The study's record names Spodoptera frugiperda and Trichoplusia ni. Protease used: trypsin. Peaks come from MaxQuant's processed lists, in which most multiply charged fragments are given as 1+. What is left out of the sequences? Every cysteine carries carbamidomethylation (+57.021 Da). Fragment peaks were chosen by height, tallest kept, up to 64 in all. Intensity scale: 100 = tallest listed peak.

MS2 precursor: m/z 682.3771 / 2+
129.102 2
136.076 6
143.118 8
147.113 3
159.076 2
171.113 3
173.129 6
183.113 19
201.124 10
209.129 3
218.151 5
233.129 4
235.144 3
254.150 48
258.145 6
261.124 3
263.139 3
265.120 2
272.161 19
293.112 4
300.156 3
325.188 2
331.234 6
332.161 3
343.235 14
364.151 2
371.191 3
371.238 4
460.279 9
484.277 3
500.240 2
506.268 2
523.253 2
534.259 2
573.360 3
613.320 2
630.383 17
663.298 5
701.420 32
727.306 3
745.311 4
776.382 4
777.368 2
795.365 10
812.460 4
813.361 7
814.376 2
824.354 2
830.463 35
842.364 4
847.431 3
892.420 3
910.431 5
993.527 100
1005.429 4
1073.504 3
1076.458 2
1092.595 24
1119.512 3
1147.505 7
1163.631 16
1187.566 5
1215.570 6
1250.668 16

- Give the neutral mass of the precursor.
  The neutral mass is 1362.740 Da, from (m/z − 1.00728) × 2.

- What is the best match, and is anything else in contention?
  LSAVYEAGLELAK (99%)

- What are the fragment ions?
  y1 at 147.113 | y2 at 218.151 | y3 at 331.234 | y4 at 460.279 | y5 at 573.360 | y6 at 630.383 | y7 at 701.420 | y8 at 830.463 | y9 at 993.527 | y10 at 1092.595 | y11 at 1163.631 | y12 at 1250.668 | b2 at 201.124 | b3 at 272.161 | y1-H2O at 129.102 | y8-H2O at 812.460 | b2-H2O at 183.113 | b3-H2O at 254.150 | a2 at 173.129 | int. AV-CO at 143.118 | int. SA at 159.076 | int. AV at 171.113 | int. VY-CO at 235.144 | int. SAV at 258.145 | int. VY at 263.139 | int. YE-CO at 265.120 | int. YE at 293.112 | int. GLE at 300.156 | int. YEA at 364.151 | int. EAGL at 371.191 | imm. Y at 136.076

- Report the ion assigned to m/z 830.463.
  The signal at m/z 830.463 is annotated y8: the last 8 residues (EAGLELAK), charge 1+.

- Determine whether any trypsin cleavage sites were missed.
  No.

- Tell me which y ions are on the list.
  y1, y2, y3, y4, y5, y6, y7, y8, y9, y10, y11 and y12.

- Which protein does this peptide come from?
  FACT complex subunit (LOC118267073, A0A9R0E4E5, Spodoptera frugiperda), residues 326 to 338; it is shared, with other genes numbering 2.